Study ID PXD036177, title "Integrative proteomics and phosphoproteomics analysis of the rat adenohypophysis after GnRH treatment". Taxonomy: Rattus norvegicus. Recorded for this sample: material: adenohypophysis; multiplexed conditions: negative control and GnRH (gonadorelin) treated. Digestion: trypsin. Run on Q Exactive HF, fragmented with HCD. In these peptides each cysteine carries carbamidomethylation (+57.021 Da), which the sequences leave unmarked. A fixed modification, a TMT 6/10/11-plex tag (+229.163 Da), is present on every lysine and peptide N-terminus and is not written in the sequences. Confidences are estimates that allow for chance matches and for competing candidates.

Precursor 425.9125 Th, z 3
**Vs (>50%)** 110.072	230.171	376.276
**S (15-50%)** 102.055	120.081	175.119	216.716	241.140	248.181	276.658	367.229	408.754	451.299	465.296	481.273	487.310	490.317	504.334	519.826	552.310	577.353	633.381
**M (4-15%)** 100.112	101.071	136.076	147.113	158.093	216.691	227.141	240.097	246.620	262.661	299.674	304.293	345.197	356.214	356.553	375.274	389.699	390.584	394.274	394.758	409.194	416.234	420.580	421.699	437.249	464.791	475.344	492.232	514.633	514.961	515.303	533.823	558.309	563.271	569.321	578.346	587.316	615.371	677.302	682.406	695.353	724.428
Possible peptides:
#1 HNAFSNK (95%)
Mods: only the fixed ones
Formula: C51[13C]8H92N14[15N]2O15
Mass error: +1.5 ppm
Explained intensity: 43%
Protein: Secretogranin-1 (Chgb, O35314)
Taxon: Rattus norvegicus
Neutral mass: 1274.716 Da
Peak identities:
- y1, 376.276
- y2, 490.317
- y3, 577.353
- b1, 367.229
- b2, 481.273
- b2(2+), 241.140
- b3, 552.310
- b3(2+), 276.658
- imm(H), 110.072
- imm(F), 120.081
- whole tag, 230.171